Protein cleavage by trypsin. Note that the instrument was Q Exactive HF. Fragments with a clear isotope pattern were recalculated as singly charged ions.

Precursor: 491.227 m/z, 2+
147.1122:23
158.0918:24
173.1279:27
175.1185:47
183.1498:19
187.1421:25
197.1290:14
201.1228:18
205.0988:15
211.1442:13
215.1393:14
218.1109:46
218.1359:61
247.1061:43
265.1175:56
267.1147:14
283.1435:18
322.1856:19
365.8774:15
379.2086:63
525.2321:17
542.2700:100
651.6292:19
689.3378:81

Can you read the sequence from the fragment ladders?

Given a precursor m/z of 491.227 and a charge of 2+, the neutral mass equals 980.439 Da.

y ions read from the C-terminal end; the starting point is water plus a proton (19.018):
y1 175.1185: +156.1007 = R
y2 322.1856: +147.0671 = F
y3 379.2086: +57.0230 = G
y4 542.2700: +163.0614 = Y
y5 689.3378: +147.0678 = F
Beyond the last y ion, up to the whole peptide (MH+): 292.11 = a gap consistent with E + Y

Reading, N- to C-terminus: [292.11]FYGFR (unresolved stretches are given as masses).

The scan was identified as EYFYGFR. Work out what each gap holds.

EY weighs 292.106, for the gap of 292.11.
Whole peptide: calculated 980.439 Da, measured 980.439.

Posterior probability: 0.99
Peak identities: y1 +R at 175.1185, y2 +F at 322.1856, y3 +G at 379.2086, y4 +Y at 542.2700, y5 +F at 689.3378, y1-NH3 at 158.0918, a2 at 265.1175